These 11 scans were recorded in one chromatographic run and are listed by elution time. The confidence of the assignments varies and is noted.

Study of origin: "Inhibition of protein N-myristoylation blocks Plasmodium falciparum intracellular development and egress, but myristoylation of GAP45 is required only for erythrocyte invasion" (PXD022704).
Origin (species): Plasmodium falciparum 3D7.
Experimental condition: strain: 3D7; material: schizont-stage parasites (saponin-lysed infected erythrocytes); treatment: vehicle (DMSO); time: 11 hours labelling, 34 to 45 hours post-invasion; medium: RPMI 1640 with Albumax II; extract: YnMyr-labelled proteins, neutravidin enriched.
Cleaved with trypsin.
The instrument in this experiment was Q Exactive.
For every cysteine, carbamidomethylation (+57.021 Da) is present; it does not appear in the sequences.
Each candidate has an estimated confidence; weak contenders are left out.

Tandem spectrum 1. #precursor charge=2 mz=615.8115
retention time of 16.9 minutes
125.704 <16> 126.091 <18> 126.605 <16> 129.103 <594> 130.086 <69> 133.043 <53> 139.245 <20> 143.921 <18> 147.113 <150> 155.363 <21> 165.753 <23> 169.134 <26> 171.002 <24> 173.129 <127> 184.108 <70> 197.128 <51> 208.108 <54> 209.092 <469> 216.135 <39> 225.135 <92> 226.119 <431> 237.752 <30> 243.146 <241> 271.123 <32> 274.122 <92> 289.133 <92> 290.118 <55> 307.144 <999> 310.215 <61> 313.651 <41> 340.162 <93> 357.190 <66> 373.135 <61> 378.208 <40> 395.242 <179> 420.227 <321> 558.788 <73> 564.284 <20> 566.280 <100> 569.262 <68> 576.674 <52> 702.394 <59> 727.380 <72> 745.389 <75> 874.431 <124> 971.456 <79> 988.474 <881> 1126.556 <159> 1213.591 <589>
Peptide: NKNEEPVICK 99%
Chemical formula: C51H87N15O18S
Matched intensity: 68%
From protein: Surface protein P113 (P113, Q8ILP3)
Residues the ladder does not order: E5-V7
Identified fragments:
y2	307.144
y8	988.474
y1-H2O	129.103
b2-NH3	226.119
y3	420.227
b2	243.146
y1	147.113
y7	874.431
b3-NH3	340.162
IC internal	274.122
b2-H2O	225.135
y2-H2O	289.133
y8-NH3	971.456
y6	745.389
y9^2+	558.788
y6-H2O	727.380
y1-NH3	130.086
b3	357.190
NEE internal	373.135
PVI internal	310.215
y2-NH3	290.118
imm(C(cam))	133.043
PV internal	197.128
PV-CO internal	169.134

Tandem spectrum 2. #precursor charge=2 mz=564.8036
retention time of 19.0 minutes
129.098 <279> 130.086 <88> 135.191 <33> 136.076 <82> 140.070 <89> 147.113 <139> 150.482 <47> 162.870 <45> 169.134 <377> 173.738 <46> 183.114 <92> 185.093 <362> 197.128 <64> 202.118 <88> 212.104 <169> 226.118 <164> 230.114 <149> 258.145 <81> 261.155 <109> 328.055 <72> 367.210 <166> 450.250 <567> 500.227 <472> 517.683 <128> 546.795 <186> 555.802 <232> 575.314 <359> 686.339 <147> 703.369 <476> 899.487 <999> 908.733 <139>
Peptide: QTPVQSNINK 90%
Chemical formula: C47H81N15O17
Matched intensity: 61%
From protein: Protein FAM33A (PF3D7_0307500, O97253)
Residues the ladder does not order: Q1-T2, P3-V4, S6-I8
Identified fragments:
y8	899.487
y8^2+	450.250
y6	703.369
PV-CO internal	169.134
y5	575.314
prec-H2O^2+	555.802
b2-H2O	212.104
b2	230.114
y6-NH3	686.339
y1	147.113
y2	261.155
y1-NH3	130.086
a2	202.118
PV internal	197.128

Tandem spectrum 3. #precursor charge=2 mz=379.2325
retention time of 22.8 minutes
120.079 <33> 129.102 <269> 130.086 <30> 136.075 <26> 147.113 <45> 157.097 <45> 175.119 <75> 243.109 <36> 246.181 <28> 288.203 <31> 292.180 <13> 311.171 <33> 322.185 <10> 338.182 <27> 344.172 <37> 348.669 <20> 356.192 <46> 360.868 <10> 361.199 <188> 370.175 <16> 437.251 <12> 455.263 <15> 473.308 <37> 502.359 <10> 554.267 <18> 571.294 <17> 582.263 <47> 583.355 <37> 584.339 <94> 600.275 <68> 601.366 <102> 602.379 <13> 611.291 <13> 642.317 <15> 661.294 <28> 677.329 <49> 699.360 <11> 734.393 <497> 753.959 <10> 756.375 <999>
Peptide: GVQNIVK 75%
Identified fragments:
a2	129.102
y5	601.366
y5-NH3	584.339
QNI internal	356.192
y1	147.113
b2	157.097
y4	473.308
y1-NH3	130.086
y2	246.181
VQNI internal	455.263

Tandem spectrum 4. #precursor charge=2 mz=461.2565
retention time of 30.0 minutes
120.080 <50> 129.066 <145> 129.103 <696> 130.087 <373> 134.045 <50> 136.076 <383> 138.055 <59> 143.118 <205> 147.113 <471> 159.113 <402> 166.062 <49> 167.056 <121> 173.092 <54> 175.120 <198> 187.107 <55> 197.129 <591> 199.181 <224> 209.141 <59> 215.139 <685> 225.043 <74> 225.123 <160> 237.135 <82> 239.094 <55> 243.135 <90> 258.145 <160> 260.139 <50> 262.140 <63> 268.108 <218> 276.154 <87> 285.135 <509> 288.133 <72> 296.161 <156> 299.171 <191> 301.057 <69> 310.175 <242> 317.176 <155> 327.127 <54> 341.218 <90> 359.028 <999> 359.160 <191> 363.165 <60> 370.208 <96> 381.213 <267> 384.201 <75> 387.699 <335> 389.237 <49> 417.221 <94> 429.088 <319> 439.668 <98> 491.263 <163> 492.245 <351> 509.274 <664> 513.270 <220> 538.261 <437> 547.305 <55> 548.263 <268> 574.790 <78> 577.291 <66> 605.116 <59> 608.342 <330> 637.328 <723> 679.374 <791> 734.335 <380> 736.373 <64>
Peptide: EIAVQAYK 98%
Chemical formula: C42H68N10O13
Matched intensity: 42%
From protein: Tudor staphylococcal nuclease (PF3D7_1136300, Q8II01)
Residues the ladder does not order: E1-I2
Identified fragments:
y6	679.374
y1-H2O	129.103
a2	215.139
y4	509.274
y1	147.113
imm(Y)	136.076
y1-NH3	130.087
y4-NH3	492.245
y5	608.342
y3	381.213
y2	310.175
AVQ internal	299.171
y4-H2O	491.263
b2-H2O	225.123
b3-H2O	296.161
AVQA internal	370.208
b2	243.135
QAY internal	363.165

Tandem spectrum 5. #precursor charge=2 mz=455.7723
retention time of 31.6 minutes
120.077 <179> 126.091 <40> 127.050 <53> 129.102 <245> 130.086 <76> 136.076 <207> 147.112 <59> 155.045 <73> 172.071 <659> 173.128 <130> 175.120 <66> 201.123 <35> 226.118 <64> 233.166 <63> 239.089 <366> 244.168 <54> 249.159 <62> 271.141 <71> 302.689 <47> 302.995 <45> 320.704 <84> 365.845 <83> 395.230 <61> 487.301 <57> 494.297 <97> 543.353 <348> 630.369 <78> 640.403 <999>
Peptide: GNVPPSLVK 80%
Identified fragments:
y6	640.403
b2	172.071
y5	543.353
y1-H2O	129.102
SL-CO internal	173.128
PPSLV internal	494.297
y6^2+	320.704
y1-NH3	130.086
b2-NH3	155.045
b3	271.141
PPSL internal	395.230
y1	147.112
SL internal	201.123

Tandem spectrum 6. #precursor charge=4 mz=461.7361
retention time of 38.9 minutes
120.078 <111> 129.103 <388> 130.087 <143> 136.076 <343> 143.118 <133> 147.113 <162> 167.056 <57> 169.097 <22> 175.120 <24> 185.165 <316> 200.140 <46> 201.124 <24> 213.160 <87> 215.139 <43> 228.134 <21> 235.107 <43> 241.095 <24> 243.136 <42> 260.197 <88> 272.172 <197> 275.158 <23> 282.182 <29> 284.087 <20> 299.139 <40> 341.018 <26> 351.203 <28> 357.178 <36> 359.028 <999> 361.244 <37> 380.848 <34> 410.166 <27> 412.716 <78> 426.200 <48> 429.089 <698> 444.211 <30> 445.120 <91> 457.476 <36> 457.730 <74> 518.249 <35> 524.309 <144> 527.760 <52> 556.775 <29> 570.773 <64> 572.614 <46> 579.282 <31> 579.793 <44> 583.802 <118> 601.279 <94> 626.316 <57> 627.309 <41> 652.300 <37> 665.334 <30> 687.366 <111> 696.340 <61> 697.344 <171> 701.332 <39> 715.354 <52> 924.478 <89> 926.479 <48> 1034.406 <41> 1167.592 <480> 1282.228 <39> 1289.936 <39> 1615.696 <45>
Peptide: unidentified

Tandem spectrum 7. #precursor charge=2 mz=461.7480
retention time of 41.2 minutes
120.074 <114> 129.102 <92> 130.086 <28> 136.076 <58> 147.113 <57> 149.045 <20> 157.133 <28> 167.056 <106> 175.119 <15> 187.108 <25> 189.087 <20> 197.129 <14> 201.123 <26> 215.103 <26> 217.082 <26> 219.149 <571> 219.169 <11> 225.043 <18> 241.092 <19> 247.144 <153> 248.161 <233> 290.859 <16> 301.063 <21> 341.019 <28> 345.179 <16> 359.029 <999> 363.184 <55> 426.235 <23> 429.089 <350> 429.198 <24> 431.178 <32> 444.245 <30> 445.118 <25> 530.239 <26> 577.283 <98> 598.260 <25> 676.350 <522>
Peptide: FVVDVDTK 90%
Chemical formula: C42H67N9O14
Matched intensity: 51%
From protein: Glycerol-3-phosphate 1-O-acyltransferase (PF3D7_1212500, Q8I5S7)
Residues the ladder does not order: F1-V2, D4-V5
Identified fragments:
a2	219.149
y6	676.350
y2	248.161
b2	247.144
y5	577.283
y1-H2O	129.102
y1	147.113
y3	363.184
DVDT internal	431.178
y4-H2O	444.245
y1-NH3	130.086
VD internal	215.103
DT internal	217.082
VD-CO internal	187.108
VDVD internal	429.198
DT-CO internal	189.087
y3-H2O	345.179

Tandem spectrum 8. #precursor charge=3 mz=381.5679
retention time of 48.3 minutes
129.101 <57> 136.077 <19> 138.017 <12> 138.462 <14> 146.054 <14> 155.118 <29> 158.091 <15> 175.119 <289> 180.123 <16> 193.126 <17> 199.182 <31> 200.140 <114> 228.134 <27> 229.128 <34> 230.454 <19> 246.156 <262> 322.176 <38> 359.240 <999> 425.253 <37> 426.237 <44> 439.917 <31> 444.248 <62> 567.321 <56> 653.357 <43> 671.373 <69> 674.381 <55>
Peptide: NIKLDSILAR 95%
Chemical formula: C50H91N15O15
Matched intensity: 83%
From protein: PRE-binding protein (PF3D7_1011800, Q8IJS7)
Residues the ladder does not order: N1-I2, K3-L4, D5-S6
Identified fragments:
y3	359.240
y1	175.119
y2	246.156
a2	200.140
b6	671.373
KLDS internal	444.248
y6	674.381
b6-H2O	653.357
y2-NH3	229.128
b2	228.134
y3^2+	180.123
y1-NH3	158.091

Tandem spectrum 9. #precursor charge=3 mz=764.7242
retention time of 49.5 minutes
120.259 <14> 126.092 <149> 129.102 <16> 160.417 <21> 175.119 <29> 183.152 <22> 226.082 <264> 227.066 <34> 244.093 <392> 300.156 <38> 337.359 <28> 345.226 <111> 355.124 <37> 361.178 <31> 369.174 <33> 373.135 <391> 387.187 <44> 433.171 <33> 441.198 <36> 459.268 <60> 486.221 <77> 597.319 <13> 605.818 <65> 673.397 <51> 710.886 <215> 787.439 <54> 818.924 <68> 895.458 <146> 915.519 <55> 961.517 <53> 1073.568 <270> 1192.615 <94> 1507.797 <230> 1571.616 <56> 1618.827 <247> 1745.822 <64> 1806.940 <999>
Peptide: not identified

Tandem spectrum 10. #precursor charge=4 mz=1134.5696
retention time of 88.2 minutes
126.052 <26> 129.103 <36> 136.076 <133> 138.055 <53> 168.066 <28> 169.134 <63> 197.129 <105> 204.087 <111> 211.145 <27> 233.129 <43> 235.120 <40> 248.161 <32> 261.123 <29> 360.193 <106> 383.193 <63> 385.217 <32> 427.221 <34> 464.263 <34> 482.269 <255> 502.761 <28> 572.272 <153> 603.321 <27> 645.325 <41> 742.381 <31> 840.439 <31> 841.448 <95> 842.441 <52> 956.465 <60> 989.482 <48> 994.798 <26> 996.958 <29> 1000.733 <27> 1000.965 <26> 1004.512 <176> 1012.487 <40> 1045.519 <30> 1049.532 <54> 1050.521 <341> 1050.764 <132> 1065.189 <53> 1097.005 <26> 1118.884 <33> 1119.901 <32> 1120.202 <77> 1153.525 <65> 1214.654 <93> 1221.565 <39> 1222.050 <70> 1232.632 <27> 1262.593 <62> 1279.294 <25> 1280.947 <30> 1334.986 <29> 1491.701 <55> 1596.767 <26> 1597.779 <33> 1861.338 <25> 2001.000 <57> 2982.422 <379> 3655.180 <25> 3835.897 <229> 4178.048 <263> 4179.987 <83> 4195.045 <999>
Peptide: none found

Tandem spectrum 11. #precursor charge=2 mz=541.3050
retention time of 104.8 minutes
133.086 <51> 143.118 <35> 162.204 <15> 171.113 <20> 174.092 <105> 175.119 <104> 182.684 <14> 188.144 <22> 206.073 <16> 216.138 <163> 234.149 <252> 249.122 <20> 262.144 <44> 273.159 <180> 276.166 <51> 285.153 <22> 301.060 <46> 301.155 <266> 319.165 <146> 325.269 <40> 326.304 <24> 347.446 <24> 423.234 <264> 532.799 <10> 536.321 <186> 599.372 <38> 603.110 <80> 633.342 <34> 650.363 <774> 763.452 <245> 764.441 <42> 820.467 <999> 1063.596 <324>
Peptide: unassigned